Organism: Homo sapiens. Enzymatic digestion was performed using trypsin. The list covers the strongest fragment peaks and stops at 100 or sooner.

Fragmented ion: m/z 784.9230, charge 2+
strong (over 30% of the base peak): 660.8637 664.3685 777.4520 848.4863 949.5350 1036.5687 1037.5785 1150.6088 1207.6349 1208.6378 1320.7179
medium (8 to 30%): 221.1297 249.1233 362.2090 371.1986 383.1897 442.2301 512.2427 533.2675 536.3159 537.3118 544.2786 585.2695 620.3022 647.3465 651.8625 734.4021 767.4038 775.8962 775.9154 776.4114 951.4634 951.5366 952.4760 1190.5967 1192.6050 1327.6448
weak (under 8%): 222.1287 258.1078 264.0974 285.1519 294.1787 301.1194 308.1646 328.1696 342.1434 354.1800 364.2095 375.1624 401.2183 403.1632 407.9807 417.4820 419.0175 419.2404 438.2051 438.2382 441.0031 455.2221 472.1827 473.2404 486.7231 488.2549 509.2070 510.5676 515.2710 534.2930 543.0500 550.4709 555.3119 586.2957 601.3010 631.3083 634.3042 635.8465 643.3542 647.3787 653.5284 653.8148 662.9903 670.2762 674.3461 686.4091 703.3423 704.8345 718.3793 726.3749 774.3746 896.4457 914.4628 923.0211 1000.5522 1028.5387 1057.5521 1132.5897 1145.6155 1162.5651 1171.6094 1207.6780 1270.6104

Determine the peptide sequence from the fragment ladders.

Since the precursor at m/z 784.9230 has charge 2+, its neutral mass is 1567.831 Da.

y ladder from the C-terminus, baseline water + proton = 19.018:
y2 294.1787: +275.1609 = a gap (could be F + K, in either order)
y4 536.3159: +242.1372 = a gap (could be E + L/I, or K + N, in either order)
y5 664.3685: +128.0526 = Q
y6 777.4520: +113.0835 = L/I
y7 848.4863: +71.0343 = A
y8 949.5350: +101.0487 = T
y9 1036.5687: +87.0337 = S
y10 1150.6088: +114.0401 = N
y11 1207.6349: +57.0261 = G
y12 1320.7179: +113.0830 = L/I
From the final y ion to the whole peptide (MH+): 248.12 = a gap (could be F + T, in either order)

b series (read from the N-terminus; start 1.007, a proton):
b2 249.1233: +248.1160 = a gap (could be F + T, in either order)
b3 362.2090: +113.0857 = L/I
b5 533.2675: +171.0585 = a gap (could be G + N, in either order)
b6 620.3022: +87.0347 = S
b 1162.5651: +542.2629 = a stretch that the mass alone does not identify
From the final b ion to the whole peptide (MH+ minus water): 388.26 = a stretch that the mass alone does not identify

Across the two ladders, b 1162.5651 to the complement of y 536.3159: 129.04 = E
Across the two ladders, b 1162.5651 to the complement of y 294.1787: 113.10 = L/I

What the steps support is [248.1160 Da]LGNSTALQEL[275.1609 Da]; they leave the rest open. L = Leu or Ile.

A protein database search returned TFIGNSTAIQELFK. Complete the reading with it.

248.1160: TF, 248.116 by calculation
275.1609: FK, 275.163 by calculation
Calculated mass 1567.825 Da; observed 1567.831 Da.

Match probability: 0.99
Peak identities: y11 iso1 at 1208.64; y11 at 1207.63; y5 at 664.37; y7 at 848.49; y12 at 1320.72; y9 iso1 at 1037.58; y9 at 1036.57; y6 at 777.45; y8 at 949.54; y12++ at 660.86; y10 at 1150.61; a2 at 221.13; b2 at 249.12; b6 at 620.30; precursor-NH3++ at 776.41; y12-H2O++ at 651.86; int(AIQE) at 442.23; b3 at 362.21; y11-NH3 at 1190.60; b5 at 533.27; y4 at 536.32; y13++ at 734.40; y5-NH3 at 647.35; precursor-H2O++ at 775.92; int(QE) at 258.11; b11 at 1162.57; y10-H2O at 1132.59; b7-H2O at 703.34; b8-H2O at 774.37; b5-H2O at 515.27; b4-H2O at 401.22; y2 at 294.18